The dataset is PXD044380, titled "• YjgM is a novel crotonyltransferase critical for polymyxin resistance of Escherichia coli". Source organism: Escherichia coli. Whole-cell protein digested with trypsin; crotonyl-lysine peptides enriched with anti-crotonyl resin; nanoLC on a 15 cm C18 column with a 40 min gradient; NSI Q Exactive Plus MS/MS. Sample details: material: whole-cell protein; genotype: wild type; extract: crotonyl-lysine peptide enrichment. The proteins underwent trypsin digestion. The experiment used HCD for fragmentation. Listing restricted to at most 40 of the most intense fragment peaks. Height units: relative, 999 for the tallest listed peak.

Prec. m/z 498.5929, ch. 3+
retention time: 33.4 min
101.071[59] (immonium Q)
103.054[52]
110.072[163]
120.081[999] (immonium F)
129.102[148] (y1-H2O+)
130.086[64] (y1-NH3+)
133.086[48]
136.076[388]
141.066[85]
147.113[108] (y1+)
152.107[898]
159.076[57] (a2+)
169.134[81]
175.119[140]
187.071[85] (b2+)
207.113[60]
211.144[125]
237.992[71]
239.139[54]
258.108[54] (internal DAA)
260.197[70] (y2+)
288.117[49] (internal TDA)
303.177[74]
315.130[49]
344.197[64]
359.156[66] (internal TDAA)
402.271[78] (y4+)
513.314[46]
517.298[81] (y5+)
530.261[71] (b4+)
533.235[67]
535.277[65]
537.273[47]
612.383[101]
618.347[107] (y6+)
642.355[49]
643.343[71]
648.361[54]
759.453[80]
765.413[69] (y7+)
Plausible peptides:
1. ADFK(+68.03)AQFTDAAIK (prob. 0.90)
Chemical formula: C69H104N16O21 | Mass error: +0.5 ppm | Bond coverage: 8 of 12 | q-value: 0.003 | Protein match: Superoxide dismutase [Fe] (sodB, P0AGD5) | Species: Escherichia coli | Precursor neutral mass: 1492.757 Da | Residues the ladder does not order: A1-D2, F3-K4, A5-Q6